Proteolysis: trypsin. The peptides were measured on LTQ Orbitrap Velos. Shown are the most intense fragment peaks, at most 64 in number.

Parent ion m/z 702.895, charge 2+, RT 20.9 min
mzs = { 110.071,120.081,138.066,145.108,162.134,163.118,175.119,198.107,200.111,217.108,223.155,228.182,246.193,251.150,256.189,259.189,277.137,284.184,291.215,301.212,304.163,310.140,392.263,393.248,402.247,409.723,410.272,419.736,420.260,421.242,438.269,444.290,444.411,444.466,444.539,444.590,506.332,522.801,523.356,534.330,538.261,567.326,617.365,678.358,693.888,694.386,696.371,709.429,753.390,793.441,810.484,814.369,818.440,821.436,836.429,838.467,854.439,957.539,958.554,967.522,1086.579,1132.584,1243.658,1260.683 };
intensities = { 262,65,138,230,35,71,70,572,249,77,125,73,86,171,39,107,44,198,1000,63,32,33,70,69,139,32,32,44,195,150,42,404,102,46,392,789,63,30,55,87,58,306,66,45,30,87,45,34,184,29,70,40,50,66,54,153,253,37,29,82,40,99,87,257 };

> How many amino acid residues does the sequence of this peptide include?
9 residues.

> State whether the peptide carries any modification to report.
Yes, the peptide carries an iTRAQ 4-plex tag on the N-terminus and an iTRAQ 4-plex tag on K9.

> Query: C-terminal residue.
K = lysine.

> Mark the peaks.
291.22 y1; 420.26 y2; 567.33 y3; 696.37 y4; 753.39 y5; 854.44 y6; 967.52 y7; 301.21 b1; 438.27 b2; 709.43 b5; 838.47 b6; 419.74 b6²⁺; 402.25 y2-H2O; 678.36 y4-H2O; 836.43 y6-H2O; 1086.58 y8-H2O; 421.24 b2-NH3; 534.33 b3-NH3; 821.44 b6-NH3; 410.27 a2; 523.36 a3; 693.89 precursor-H2O²⁺; 694.39 precursor-NH3²⁺; 223.16 internal HL-CO; 251.15 internal HL; 110.07 Imm-H; 120.08 Imm-F; 145.11 tag ion

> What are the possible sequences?
(+144.10)-RHLTGEFEK(+144.10) - 99%